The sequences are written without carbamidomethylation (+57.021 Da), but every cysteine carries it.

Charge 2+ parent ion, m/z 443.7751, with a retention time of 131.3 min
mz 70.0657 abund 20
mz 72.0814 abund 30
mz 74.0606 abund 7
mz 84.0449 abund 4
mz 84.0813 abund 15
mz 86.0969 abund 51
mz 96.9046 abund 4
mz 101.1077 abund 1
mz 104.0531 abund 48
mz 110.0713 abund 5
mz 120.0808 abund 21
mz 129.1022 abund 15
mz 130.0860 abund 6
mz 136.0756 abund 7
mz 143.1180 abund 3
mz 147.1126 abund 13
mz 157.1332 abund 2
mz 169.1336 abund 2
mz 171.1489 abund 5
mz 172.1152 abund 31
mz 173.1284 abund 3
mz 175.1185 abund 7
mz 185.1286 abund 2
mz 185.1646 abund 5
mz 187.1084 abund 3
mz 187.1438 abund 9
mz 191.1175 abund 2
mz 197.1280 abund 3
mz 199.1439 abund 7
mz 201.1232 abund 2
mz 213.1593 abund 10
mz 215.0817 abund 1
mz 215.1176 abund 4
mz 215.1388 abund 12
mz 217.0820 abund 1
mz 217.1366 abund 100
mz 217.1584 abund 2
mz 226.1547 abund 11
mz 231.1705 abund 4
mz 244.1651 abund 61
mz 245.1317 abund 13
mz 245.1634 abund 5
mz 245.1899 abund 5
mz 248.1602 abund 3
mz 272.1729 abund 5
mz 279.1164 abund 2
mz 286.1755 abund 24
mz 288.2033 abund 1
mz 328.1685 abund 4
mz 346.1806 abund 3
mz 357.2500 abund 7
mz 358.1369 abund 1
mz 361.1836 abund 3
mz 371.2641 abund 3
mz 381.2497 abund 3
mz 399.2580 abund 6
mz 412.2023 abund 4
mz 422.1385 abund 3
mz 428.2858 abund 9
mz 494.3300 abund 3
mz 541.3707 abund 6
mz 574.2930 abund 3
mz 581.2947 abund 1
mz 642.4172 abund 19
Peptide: MLTIALPK
Conf.: 99%
PTMs: none | Mass error: -0.1 ppm | Share of listed intensity explained: 69% | Bond coverage: 6 of 7 | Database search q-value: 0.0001 | Order not fixed by the main ion series: M1-L2
Explained peaks: {"P immonium": 70.0657, "T immonium": 74.0606, "K-NH3 immonium": 84.0813, "L/I immonium": 86.0969, "K immonium": 101.1077, "M immonium": 104.0531, "y(1)-H2O": 129.1022, "y(1)-NH3": 130.0860, "y(1)": 147.1126, "IA-CO internal": 157.1332, "IA internal": 185.1286, "LT-CO internal": 187.1438, "LT-H2O internal": 197.1280, "LT internal": 215.1388, "a(2)": 217.1366, "y(2)-H2O": 226.1547, "y(2)": 244.1651, "b(2)": 245.1317, "TIA internal": 286.1755, "b(3)-H2O": 328.1685, "b(3)": 346.1806, "y(3)": 357.2500, "LTIA internal": 399.2580, "y(4)": 428.2858, "y(5)": 541.3707, "y(6)": 642.4172}

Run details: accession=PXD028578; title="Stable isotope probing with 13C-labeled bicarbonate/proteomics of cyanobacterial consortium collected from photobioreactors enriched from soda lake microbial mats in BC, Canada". Sample conditions: organism: cyanobacterial consortium (Candidatus Phormidium alkaliphilum with heterotrophic bacteria); material: cell pellet; treatment: 13C-bicarbonate (2% 13C); setting: stirred photobioreactor, 16:8 h light:dark. Cleavage enzyme: trypsin. Mass spectrometer: Q Exactive. Fragmentation method: HCD.